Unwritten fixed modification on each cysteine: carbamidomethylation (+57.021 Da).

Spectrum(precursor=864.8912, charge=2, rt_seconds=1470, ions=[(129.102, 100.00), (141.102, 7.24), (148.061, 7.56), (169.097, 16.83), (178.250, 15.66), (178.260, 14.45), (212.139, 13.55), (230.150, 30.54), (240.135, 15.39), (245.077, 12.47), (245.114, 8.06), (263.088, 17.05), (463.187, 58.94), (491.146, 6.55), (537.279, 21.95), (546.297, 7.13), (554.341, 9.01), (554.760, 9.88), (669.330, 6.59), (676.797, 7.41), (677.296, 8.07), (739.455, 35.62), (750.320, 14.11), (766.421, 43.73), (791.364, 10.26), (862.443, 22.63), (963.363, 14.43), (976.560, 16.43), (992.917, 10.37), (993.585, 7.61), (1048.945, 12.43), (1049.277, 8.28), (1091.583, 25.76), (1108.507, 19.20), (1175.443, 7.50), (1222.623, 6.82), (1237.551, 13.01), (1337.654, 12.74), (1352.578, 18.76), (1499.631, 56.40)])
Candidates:
1) TKPARPDPIDMDEDE, probability 99%
PTMs: none; Molecular formula: C71H113N19O29S; Mass error: +0.4 ppm; Share of listed intensity explained: 49%; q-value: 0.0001; Species: Homo sapiens; Neutral mass: 1727.768 Da
Peak annotations:
m/z 148.061: y1
m/z 263.088: y2
m/z 963.363: y8
m/z 1175.443: y10
m/z 1499.631: y13
m/z 750.320: y13(2+)
m/z 230.150: b2
m/z 554.341: b5
m/z 766.421: b7
m/z 976.560: b9
m/z 1091.583: b10
m/z 546.297: b10(2+)
m/z 1222.623: b11
m/z 1337.654: b12
m/z 669.330: b12(2+)
m/z 791.364: b14(2+)
m/z 245.077: y2-H2O
m/z 212.139: b2-H2O
m/z 141.102: int. PA-CO
m/z 169.097: int. PA
m/z 491.146: int. DMDE
m/z 537.279: int. PARPD

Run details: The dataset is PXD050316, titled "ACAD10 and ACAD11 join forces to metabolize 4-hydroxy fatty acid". The sample material stems from Homo sapiens. Sample details: material: cell lysate affinity pull-down; extract: anti-HA pull-down. The peptides result from digestion with Glu-C. Spectra were recorded on Orbitrap Fusion Lumos using HCD fragmentation.